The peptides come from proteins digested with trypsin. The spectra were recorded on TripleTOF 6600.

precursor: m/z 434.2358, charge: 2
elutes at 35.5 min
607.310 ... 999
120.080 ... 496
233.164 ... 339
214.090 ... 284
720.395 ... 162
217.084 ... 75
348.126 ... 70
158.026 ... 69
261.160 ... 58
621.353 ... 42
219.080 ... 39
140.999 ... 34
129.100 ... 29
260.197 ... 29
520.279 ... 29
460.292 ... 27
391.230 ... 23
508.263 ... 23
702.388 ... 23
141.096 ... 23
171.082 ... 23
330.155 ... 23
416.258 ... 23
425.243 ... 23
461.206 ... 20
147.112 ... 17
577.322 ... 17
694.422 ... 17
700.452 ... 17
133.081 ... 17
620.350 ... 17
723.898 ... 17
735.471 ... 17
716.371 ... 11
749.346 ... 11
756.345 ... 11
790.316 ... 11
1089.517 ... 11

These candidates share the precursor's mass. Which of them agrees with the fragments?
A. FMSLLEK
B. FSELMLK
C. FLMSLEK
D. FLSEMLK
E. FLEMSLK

(D)

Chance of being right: 99%
Annotation:
ion	m/z
immonium F	120.080
y1	147.112
a2	233.164
y2	260.197
b2	261.160
y3	391.230
internal-LSEM	461.206
y4	520.279
y5	607.310
y6-18	702.388
y6	720.395